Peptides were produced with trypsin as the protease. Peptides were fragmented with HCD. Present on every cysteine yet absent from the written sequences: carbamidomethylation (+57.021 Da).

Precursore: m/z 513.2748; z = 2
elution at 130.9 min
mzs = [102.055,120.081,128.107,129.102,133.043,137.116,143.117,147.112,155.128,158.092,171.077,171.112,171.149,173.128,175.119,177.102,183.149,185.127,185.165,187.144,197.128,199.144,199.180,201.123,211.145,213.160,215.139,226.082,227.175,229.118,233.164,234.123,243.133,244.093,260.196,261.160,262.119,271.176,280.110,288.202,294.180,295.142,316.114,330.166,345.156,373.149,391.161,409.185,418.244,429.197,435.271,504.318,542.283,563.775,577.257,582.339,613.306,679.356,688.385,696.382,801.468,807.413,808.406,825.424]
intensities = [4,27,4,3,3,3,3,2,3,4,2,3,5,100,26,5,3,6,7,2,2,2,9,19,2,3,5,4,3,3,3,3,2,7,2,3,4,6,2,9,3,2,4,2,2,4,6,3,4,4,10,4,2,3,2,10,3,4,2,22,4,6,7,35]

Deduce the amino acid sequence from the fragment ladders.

Neutral mass 1024.535 Da (precursor m/z 513.2748, 2+).

We read the y series from the C-terminus, starting from water plus a proton (19.018):
y1 175.119: +156.101 = R
y2 288.202: +113.083 = L/I
y3 435.271: +147.069 = F
y4 582.339: +147.068 = F
y5 696.382: +114.043 = N
y6 825.424: +129.042 = E
Whole peptide (MH+) minus the last y ion: 200.12 = a gap, perhaps L/I + S, or T + V

Reading from the N-terminal end, the b series starts at a proton (1.007):
b2 201.123: +200.116 = a gap, perhaps L/I + S, or T + V
b3 330.166: +129.043 = E

Reading, N- to C-terminus: [gap 200.116]ENFFLR (unresolved stretches are given as masses). L is written for L/I.

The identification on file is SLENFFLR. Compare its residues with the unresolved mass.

200.116 = SL (calculated 200.116)
Total: 1024.534 Da calculated, 1024.535 Da from the precursor.

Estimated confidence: 99%
Fragment assignments: 102.055 [imm(E)] | 120.081 [imm(F)] | 158.092 [y1-NH3] | 173.128 [a2] | 175.119 [y1] | 201.123 [b2] | 215.139 [int(LE-CO)] | 226.082 [int(EN-H2O)] | 233.164 [int(FL-CO)] | 234.123 [int(NF-CO)] | 243.133 [int(LE)] | 244.093 [int(EN)] | 261.160 [int(FL)] | 262.119 [int(NF)] | 271.176 [y2-NH3] | 288.202 [y2] | 295.142 [int(FF)] | 330.166 [b3] | 373.149 [int(ENF-H2O)] | 391.161 [int(ENF)] | 409.185 [int(NFF)] | 418.244 [y3-NH3] | 435.271 [y3] | 582.339 [y4] | 679.356 [y5-NH3] | 696.382 [y5] | 807.413 [y6-H2O] | 825.424 [y6]